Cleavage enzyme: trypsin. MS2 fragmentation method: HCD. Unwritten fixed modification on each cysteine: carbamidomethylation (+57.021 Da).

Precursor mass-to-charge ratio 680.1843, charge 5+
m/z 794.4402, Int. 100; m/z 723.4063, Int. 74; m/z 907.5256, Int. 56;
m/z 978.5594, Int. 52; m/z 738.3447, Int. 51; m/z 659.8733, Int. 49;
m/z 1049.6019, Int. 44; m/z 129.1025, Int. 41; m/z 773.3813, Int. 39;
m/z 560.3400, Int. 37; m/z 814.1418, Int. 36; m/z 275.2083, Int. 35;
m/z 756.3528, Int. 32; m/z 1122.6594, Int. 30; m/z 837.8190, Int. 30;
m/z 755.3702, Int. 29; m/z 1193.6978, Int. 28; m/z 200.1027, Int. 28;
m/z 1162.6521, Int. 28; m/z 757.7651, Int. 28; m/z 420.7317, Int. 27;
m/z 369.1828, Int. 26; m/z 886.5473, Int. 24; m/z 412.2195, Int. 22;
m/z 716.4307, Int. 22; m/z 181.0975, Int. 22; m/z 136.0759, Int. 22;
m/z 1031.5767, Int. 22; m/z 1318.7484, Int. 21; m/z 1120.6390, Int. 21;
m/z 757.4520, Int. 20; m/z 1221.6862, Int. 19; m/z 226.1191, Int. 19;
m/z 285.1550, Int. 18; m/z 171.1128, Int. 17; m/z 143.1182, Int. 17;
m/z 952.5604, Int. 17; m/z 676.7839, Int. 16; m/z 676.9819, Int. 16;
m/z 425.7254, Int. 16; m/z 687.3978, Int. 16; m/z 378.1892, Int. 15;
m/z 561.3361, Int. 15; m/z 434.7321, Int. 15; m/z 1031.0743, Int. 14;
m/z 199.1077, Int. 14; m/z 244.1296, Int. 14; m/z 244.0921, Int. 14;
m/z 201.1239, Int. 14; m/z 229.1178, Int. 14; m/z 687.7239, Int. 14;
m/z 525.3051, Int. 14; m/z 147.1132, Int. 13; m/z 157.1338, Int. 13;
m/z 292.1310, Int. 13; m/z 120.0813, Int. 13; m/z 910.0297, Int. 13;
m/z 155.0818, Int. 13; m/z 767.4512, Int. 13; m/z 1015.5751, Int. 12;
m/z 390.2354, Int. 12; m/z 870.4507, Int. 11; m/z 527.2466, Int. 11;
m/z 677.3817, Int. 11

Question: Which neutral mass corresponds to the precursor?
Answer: 3395.885 Da [(m/z − 1.00728) × 5].

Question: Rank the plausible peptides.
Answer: QATKDAGTIAGLNVLRIINEPTAAAIAYGLDKK
Est. probability: 0.99

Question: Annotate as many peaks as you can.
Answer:
* 794.4402 = y7
* 723.4063 = y6
* 907.5256 = y8
* 978.5594 = y9
* 659.8733 = y13²⁺
* 1049.6019 = y10
* 129.1025 = y1-H2O
* 773.3813 = b8
* 560.3400 = y5
* 814.1418 = y23³⁺
* 275.2083 = y2
* 756.3528 = b8-NH3
* 837.8190 = y24³⁺
* 755.3702 = b8-H2O
* 200.1027 = b2
* 412.2195 = b4-NH3
* 181.0975 = int(PT-H2O)
* 136.0759 = immonium Y
* 1031.5767 = b20-H2O²⁺ 13C
* 1318.7484 = y13
* 1120.6390 = y11
* 1221.6862 = y12
* 285.1550 = int(GLN)
* 171.1128 = int(GL)
* 143.1182 = int(GL-CO)
* 676.7839 = precursor-NH3⁵⁺
* 676.9819 = precursor-NH3⁵⁺ 13C
* 378.1892 = b8-H2O²⁺
* 434.7321 = b9-H2O²⁺
* 1031.0743 = b20-H2O²⁺
* 199.1077 = int(PT)
* 244.1296 = int(KD)
* 244.0921 = int(NE)
* 201.1239 = int(LD-CO)
* 229.1178 = int(LD)
* 525.3051 = y10²⁺
* 147.1132 = y1
* 292.1310 = int(AYG)
* 910.0297 = b18-NH3²⁺
* 390.2354 = y3
* 527.2466 = b5-NH3

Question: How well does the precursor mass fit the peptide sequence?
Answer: Theoretical m/z = 680.1828, thus error = +2.2 ppm.

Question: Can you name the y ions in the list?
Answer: y1, y2, y3, y5, y6, y7, y8, y9, y10, y11, y12, y13, y23 and y24.

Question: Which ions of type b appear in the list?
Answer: b2 and b8.

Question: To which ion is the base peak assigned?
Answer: m/z: 794.4402 | Ion: y7 | Description: the last 7 residues (AYGLDKK), charge 1+